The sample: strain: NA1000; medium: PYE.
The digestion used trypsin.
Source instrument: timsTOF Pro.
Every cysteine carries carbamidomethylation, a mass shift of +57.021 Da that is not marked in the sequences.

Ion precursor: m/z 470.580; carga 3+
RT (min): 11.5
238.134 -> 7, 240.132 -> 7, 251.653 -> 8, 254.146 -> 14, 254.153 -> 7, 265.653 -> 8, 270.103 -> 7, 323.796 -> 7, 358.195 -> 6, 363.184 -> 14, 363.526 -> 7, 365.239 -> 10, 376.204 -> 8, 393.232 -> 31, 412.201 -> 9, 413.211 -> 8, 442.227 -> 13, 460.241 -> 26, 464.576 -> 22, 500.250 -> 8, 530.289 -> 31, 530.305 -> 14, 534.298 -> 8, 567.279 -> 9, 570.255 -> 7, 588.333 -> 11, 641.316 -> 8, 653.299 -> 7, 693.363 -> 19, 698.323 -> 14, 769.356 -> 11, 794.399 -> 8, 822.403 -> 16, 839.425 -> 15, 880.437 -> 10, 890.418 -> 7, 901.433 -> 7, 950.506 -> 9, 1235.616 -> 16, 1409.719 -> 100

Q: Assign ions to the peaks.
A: 363.184 -> y3 +SEK; 460.241 -> y4 +P; 588.333 -> y5 +K; 880.437 -> y7 +YE; 393.232 -> b3 +RHV; 530.289 -> b4 +H; 265.653 -> b4 2+; 693.363 -> b5 +Y; 822.403 -> b6 +E; 950.506 -> b7 +K; 442.227 -> y4-H2O; 500.250 -> y8-H2O 2+; 1235.616 -> y10-H2O; 376.204 -> b3-NH3; 365.239 -> a3; 794.399 -> a6; 464.576 -> p-H2O 3+; 1409.719 -> p

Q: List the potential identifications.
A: RHVHYEKPSEK
ID confidence: firm

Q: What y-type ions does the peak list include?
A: y3, y4, y5 and y7.

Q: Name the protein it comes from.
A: Small ribosomal subunit protein bS21 (rpsU, Q9A3A7), residues 43 to 53.